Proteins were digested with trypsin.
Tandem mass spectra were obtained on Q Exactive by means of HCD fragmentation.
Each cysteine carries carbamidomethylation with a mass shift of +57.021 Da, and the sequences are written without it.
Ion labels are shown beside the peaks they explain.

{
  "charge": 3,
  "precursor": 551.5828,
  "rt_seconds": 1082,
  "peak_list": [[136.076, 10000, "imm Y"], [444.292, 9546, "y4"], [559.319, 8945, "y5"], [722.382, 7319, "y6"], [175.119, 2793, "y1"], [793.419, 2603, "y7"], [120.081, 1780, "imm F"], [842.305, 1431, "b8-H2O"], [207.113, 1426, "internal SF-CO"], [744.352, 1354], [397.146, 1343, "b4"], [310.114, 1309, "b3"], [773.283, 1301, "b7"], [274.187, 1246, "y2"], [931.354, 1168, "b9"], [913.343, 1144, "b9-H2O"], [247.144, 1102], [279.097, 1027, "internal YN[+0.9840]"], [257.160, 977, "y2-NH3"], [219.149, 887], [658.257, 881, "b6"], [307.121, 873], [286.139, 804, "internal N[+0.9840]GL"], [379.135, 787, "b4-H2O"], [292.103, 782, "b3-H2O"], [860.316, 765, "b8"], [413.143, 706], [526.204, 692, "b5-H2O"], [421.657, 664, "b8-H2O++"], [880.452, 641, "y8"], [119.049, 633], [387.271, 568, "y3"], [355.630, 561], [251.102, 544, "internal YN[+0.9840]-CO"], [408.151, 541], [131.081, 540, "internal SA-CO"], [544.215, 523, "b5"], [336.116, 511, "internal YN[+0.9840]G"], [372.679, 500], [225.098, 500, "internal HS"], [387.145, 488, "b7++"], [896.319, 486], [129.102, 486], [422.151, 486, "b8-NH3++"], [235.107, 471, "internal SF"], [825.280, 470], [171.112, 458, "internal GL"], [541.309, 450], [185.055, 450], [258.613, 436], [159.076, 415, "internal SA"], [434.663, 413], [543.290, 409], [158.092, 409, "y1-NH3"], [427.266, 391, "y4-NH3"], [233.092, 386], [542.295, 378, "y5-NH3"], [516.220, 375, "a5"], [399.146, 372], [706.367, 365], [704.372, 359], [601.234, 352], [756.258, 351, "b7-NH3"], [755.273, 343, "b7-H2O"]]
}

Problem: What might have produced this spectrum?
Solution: GDHSFNDSAYN[+0.9840]GLVR
Reliability: confident, 99%

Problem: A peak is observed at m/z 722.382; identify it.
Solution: The peak at m/z 722.382 belongs to y6, i.e. the last 6 residues (YNGLVR), charge 1+.

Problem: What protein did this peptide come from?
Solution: Basic membrane protein family protein (COPRO5265_0859, B5Y8V0, Coprothermobacter proteolyticus), residues 47 to 61.

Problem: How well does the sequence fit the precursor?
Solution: Taking 551.5815 as the calculated m/z, the error equals +2.4 ppm.

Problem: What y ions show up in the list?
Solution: y1, y2, y3, y4, y5, y6, y7 and y8.